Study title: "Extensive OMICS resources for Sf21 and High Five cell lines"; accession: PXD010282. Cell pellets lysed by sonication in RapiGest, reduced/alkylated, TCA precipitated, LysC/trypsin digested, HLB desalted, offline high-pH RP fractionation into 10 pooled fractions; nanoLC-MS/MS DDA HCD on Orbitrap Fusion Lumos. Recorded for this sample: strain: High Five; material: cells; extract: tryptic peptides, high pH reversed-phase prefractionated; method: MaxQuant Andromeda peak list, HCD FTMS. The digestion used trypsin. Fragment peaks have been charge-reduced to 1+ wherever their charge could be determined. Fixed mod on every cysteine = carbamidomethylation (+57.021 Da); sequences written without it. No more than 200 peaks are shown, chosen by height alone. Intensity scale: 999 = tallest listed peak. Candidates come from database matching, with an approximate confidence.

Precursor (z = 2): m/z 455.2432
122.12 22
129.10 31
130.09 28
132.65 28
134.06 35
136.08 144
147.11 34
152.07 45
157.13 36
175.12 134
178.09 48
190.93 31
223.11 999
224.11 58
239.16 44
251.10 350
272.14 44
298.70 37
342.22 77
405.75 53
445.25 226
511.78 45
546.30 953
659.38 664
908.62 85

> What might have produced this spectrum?
SYITGVNR
How sure: very likely, 95%

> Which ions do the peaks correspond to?
223.11 (a2+), 546.30 (y5+), 659.38 (y6+), 251.10 (b2+), 445.25 (y4+), 136.08 (imm. Y), 175.12 (y1+), 224.11 (a2+ isotope), 272.14 (y2-NH3+)

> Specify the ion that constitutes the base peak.
That peak, m/z 223.11, is a2+: the first 2 residues (SY), charge 1+, minus CO.